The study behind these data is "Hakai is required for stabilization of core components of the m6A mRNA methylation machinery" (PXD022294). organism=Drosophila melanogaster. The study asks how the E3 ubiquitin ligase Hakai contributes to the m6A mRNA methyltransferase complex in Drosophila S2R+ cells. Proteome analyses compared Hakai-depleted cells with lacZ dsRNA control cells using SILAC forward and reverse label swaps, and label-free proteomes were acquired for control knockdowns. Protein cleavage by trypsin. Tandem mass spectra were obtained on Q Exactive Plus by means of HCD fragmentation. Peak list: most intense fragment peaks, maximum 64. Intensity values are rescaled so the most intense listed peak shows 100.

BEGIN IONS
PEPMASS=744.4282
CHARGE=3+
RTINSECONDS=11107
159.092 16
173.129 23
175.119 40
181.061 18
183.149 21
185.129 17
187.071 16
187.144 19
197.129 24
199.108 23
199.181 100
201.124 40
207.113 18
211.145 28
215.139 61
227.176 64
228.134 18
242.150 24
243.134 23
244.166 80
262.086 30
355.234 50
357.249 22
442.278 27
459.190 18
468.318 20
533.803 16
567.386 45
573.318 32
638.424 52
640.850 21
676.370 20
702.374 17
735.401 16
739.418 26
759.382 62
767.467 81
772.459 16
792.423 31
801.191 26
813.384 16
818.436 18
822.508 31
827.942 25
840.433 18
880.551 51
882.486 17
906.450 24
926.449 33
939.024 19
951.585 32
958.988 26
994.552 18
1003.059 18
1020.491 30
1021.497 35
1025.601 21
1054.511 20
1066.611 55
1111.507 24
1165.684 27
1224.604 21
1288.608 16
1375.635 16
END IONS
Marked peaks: 244.166 [y2], 357.249 [y3], 567.386 [y5], 638.424 [y6], 767.467 [y7], 880.551 [y8], 951.585 [y9], 818.436 [y15^2], 882.486 [y16^2], 939.024 [y17^2], 1003.059 [y18^2], 227.176 [b2], 355.234 [b3], 468.318 [b4], 822.508 [b7], 533.803 [b9^2], 640.850 [b11^2], 676.370 [b12^2], 994.552 [b18^2], 199.181 [a2], 183.149 [int. PI-CO], 185.129 [int. AL], 187.071 [int. DA], 211.145 [int. PI], 215.139 [int. LE-CO], 242.150 [int. LQ], 243.134 [int. LE], 459.190 [int. PM[Oxidation]VD]
Putative peptide: LLQLKPEPM[Oxidation]VDALEAPILPK, probability 0.99
PTMs: oxidation on M9 | Bond coverage: 13 of 19 | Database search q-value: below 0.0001